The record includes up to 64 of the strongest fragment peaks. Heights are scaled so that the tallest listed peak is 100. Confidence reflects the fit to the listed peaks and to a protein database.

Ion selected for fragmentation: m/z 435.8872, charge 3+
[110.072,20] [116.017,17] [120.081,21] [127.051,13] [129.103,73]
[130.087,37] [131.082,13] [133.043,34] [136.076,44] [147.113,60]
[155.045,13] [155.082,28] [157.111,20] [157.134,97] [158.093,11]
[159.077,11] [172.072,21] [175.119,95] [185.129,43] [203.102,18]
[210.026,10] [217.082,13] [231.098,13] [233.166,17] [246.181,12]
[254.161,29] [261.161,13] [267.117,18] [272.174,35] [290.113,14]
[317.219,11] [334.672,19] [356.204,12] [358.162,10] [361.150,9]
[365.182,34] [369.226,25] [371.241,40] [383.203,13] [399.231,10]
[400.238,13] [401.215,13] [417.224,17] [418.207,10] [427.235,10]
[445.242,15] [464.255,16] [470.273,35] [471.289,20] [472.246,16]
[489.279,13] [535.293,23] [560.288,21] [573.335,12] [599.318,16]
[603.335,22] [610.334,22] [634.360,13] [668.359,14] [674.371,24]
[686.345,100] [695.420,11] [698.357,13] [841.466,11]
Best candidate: KNASAC(cam)ADELVK
Chance of being right: 90%
Calculated mass: 1304.6395 Da
Error: +0.2 ppm
Matched intensity: 19%
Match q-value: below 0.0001
Source protein: Serine hydroxymethyltransferase (SHMT2, D8LFD6)
Protein's organism: Ectocarpus siliculosus
Measured neutral mass: 1304.640 Da
Peak labels: 129.10 y1-H2O, 130.09 y1-NH3, 133.04 imm C(cam), 147.11 y1, 246.18 y2, 383.20 b4-H2O, 401.22 b4, 603.34 y5, 674.37 y6
Likely co-fragmented peptide: ALSETPPR (2+), giving 175.12 y1, 185.13 b2, 272.17 y2, 369.23 y3, 470.27 y4, 599.32 y5, 686.35 y6

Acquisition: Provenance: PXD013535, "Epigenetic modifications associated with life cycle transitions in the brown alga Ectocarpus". The biological material was derived from Ectocarpus siliculosus. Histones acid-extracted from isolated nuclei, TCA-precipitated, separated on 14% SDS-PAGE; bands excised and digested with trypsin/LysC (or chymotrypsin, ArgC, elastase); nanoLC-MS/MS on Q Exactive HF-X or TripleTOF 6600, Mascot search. Proteins were proteolysed with trypsin. Instrument and fragmentation method: Q Exactive HF-X, HCD.